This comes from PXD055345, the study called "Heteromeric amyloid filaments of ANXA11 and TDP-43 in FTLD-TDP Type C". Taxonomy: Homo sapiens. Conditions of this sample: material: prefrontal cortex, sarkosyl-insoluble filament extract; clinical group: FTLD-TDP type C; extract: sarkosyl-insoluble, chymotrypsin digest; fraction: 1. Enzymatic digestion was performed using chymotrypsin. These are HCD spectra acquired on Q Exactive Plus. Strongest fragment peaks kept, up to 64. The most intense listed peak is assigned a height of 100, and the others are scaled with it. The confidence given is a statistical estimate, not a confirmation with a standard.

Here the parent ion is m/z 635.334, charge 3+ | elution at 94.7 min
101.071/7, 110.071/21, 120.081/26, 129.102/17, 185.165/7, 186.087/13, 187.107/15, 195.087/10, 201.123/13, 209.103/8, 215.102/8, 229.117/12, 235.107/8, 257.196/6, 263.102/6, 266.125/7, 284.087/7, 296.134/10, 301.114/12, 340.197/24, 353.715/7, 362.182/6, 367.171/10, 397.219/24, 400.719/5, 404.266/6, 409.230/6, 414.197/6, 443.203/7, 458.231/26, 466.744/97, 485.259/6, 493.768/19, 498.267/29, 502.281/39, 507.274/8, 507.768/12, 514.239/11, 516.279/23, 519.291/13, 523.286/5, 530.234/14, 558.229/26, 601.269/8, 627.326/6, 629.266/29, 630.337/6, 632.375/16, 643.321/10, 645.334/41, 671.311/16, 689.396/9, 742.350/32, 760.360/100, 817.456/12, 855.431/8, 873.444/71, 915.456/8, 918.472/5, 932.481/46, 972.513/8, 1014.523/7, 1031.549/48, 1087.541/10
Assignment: KKFDLGQDVIDFTGHAL
Reliability: 99%
Molecular formula: C87H134N22O26; Theoretical neutral mass: 1902.9840 Da; Share of listed intensity explained: 81%; Bonds covered: 13 of 16; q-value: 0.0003
Matched peaks:
  340.20 y3
  397.22 y4
  498.27 y5
  645.33 y6
  760.36 y7
  873.44 y8
  972.51 y9
  1087.54 y10
  257.20 b2
  129.10 b2 2+
  404.27 b3
  519.29 b4
  632.38 b5
  689.40 b6
  817.46 b7
  409.23 b7 2+
  932.48 b8
  466.74 b8 2+
  1031.55 b9
  516.28 b9 2+
  630.34 b11 2+
  627.33 y6-H2O
  742.35 y7-H2O
  855.43 y8-H2O
  400.72 b7-NH3 2+
  915.46 b8-NH3
  458.23 b8-NH3 2+
  1014.52 b9-NH3
  507.27 b9-H2O 2+
  507.77 b9-NH3 2+
  186.09 internal-GQ
  187.11 internal-DV-CO
  195.09 internal-GH
  201.12 internal-DL-CO
  209.10 internal-HA
  215.10 internal-DV
  229.12 internal-DL
  235.11 internal-FD-CO
  263.10 internal-FD
  266.13 internal-GHA
  296.13 internal-TGH
  301.11 internal-GQD
  367.17 internal-TGHA
  414.20 internal-DLGQ
  443.20 internal-FTGH
  101.07 Q immonium
  110.07 H immonium
  120.08 F immonium